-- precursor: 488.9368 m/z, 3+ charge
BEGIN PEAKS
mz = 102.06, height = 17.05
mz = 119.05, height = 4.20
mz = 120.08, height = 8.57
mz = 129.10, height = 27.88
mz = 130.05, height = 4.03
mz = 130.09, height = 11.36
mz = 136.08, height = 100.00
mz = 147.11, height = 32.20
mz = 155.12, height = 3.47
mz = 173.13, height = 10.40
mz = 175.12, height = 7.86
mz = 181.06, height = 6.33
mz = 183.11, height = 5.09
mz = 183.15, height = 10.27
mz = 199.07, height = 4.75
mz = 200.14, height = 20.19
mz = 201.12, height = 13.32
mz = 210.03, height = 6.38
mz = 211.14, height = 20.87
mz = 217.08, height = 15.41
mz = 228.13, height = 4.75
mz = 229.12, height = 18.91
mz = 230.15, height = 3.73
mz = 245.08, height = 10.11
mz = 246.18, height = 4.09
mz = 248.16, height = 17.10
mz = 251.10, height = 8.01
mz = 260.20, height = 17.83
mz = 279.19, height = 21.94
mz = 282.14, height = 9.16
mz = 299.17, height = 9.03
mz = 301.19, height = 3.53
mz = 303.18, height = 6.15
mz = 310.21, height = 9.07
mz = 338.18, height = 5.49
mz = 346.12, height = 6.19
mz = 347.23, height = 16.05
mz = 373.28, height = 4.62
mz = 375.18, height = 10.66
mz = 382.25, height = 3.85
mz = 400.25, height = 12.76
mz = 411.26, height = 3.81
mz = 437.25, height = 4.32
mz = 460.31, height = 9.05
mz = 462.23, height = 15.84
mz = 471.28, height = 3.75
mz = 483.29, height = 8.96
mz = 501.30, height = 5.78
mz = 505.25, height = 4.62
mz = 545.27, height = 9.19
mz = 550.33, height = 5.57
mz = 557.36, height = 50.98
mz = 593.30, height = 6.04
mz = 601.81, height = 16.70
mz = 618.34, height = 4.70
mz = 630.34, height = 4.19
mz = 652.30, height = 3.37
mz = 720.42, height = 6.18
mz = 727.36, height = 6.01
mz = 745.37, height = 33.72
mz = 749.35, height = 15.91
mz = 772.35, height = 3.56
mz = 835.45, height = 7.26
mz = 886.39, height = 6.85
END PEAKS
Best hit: KATVTEDYPLVTK, 99%
Modified residues: none; Monoisotopic mass: 1463.7872 Da; Backbone bonds with an ion: 11 of 12; Order not fixed by the main ion series: K1-A2
Fragment assignments: {"immonium E": 102.06, "y1-H2O": 129.10, "y1-NH3": 130.09, "immonium Y": 136.08, "y1": 147.11, "TV-CO internal": 173.13, "b2-NH3": 183.11, "PL-CO internal": 183.15, "b2": 200.14, "TV internal": 201.12, "PL internal": 211.14, "ED-CO internal": 217.08, "y2-H2O": 230.15, "ED internal": 245.08, "y2": 248.16, "y5 2+": 279.19, "b3": 301.19, "PLV internal": 310.21, "TED internal": 346.12, "y3": 347.23, "b4-H2O": 382.25, "b4": 400.25, "PLVT internal": 411.26, "y4": 460.31, "b5-H2O": 483.29, "b5": 501.30, "y5": 557.36, "b6": 630.34, "y6": 720.42, "b7-H2O": 727.36, "b7": 745.37, "y7": 835.45}

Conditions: Origin (species): Marchantia polymorpha. Digestion protease: trypsin. Instrument: Q Exactive Plus, HCD.